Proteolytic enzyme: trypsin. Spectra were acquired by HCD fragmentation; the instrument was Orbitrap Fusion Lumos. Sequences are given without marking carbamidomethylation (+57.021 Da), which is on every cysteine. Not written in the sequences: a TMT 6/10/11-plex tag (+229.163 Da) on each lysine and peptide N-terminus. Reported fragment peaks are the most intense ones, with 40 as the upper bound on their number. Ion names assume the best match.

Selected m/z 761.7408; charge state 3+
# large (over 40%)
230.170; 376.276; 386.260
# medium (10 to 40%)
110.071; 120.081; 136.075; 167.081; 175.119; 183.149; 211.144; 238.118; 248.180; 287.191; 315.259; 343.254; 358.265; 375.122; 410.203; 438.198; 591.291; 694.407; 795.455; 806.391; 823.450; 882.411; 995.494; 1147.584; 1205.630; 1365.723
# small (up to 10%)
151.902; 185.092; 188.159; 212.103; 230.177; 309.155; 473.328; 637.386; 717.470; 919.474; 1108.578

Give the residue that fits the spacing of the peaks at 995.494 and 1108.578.
Here the gap is 113.084, a match for leucine or isoleucine (L/I) with its residue mass of 113.084.

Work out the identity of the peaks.
136.075 = imm(Y), 175.119 = y1, 212.103 = int PGG, 230.170 = cleaved tag, 287.191 = b1, 309.155 = int PPGG, 358.265 = a2, 386.260 = b2, 438.198 = int PPGGE, 591.291 = y5, 637.386 = b5, 694.407 = b6, 795.455 = a7, 823.450 = b7, 882.411 = y7, 995.494 = y8, 1108.578 = y9, 1205.630 = y10

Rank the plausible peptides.
GVPPGGEPSAPLIYQGIMDR
Confidence: very strong, 99%